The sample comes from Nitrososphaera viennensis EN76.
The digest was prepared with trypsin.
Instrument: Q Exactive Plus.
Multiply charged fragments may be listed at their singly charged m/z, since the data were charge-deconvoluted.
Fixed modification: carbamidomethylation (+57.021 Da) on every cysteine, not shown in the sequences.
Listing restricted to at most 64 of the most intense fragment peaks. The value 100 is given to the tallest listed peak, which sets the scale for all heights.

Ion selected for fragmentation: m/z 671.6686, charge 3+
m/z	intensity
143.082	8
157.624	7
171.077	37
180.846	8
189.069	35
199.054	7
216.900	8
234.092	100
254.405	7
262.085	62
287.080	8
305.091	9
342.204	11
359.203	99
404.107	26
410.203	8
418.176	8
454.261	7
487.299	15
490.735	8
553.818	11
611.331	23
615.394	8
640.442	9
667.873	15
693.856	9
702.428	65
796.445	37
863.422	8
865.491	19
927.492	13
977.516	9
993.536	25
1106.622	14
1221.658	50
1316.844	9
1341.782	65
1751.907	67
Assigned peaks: [(234.092, "a2+"), (262.085, "b2+"), (287.080, "CGS-H2O internal"), (305.091, "CGS internal"), (342.204, "LLD internal"), (359.203, "y3+"), (404.107, "b3-H2O+"), (418.176, "CGSL internal"), (487.299, "y4+"), (553.818, "y9++"), (611.331, "y10++"), (615.394, "y5+"), (667.873, "y11++"), (702.428, "y6+"), (796.445, "y14++"), (865.491, "y7+"), (993.536, "y8+"), (1106.622, "y9+"), (1221.658, "y10+"), (1751.907, "y15+")]
Top candidate: CTCGSLLDIQYSKKPSR (high)
Modified residues: only the fixed ones; Calculated mass: 2011.9819 Da; Error: +1.0 ppm; Share of listed intensity explained: 72%; Backbone bonds with an ion: 11 of 16; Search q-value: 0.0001; Taxon: Nitrososphaera viennensis; Observed mass: 2011.984 Da